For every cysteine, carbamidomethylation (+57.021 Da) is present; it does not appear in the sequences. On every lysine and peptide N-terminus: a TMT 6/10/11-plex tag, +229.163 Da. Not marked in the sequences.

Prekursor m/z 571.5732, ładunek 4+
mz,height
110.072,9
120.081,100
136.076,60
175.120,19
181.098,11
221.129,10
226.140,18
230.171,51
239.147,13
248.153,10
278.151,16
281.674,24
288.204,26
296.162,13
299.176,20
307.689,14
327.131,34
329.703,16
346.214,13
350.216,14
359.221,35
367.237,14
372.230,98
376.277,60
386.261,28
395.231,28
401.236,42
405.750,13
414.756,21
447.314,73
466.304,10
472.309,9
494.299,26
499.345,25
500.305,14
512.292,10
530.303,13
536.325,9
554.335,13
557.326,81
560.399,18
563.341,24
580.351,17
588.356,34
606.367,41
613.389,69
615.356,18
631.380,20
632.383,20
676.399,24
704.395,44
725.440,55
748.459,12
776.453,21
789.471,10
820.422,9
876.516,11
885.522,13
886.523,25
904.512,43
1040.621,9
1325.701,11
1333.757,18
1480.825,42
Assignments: 120.081 [imm(F)], 175.120 [y(1)], 230.171 [tag ion], 288.204 [y(2)], 401.236 [b(2)], 472.309 [a(3)], 500.305 [b(3)], 557.326 [b(4)], 588.356 [int TKE], 631.380 [y(5)], 676.399 [a(5)], 704.395 [b(5)], 1333.757 [y(9)], 1480.825 [y(10)]
Ranking:
  GNVGFVFTKEDLTEIR (99%)
Error: -1.7 ppm | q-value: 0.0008 | Observed mass: 2282.264 Da

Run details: The material is from Homo sapiens. The sample: strain: iPSC line with NKX2-1 GFP and SFTPC tdTomato reporters; material: iPSC-derived alveolar epithelial type 2 cells; genotype: doxycycline-inducible KRAS G12D in AAVS1; extract: whole proteome; tmt mix: doxycycline vs vehicle. Proteolysis was carried out with trypsin. The instrument used was Q Exactive HF-X. Fragment peaks have been charge-reduced to 1+ wherever their charge could be determined.